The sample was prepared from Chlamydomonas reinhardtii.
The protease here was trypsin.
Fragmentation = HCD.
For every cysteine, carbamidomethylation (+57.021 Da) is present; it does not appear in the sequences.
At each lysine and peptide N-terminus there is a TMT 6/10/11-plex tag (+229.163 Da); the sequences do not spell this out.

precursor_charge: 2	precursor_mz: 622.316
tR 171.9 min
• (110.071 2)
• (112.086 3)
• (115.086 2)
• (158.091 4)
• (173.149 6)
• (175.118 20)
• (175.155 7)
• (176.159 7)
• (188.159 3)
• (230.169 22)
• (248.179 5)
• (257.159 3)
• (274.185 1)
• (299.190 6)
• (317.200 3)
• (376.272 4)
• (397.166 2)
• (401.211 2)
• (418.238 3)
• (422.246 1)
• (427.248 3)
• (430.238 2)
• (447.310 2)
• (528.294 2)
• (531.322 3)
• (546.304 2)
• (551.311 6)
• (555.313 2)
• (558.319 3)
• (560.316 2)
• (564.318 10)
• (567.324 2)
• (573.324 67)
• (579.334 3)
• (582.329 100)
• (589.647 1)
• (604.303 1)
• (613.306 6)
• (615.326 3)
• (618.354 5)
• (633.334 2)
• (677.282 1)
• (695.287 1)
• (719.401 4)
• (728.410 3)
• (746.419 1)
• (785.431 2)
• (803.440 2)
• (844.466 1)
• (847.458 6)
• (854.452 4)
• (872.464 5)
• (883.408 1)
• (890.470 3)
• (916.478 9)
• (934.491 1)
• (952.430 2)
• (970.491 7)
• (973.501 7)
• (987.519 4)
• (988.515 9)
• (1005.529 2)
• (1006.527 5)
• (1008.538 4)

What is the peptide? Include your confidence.
S[+79.9663]QTSLGSVR
Estimated probability: 99%

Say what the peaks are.
112.086	imm(R-NH3)
158.091	y1-NH3
175.118	y1
230.169	tag ion
257.159	y2-NH3
274.185	y2
397.166	b1
401.211	y4-NH3
418.238	y4
427.248	b2-H3PO4
528.294	b3-H3PO4
531.322	y5
573.324	precursor-H3PO4^2
613.306	precursor-H2O^2
615.326	b4-H3PO4
618.354	y6
695.287	b4-H2O
719.401	y7
728.410	b5-H3PO4
785.431	b6-H3PO4
847.458	y8
872.464	b7-H3PO4
883.408	b6
952.430	b7-H2O

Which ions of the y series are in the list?
y1, y2, y4, y5, y6, y7 and y8.

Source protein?
Coiled-coil domain-containing protein 39 (CCDC39, A8IQE0), residues 860 to 868 (not unique: other genes encoding it, 1).

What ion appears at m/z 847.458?
m/z 847.458 is assigned as y8, that is, the last 8 residues (QTSLGSVR), charge 1+.

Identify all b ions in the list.
b1 and b6.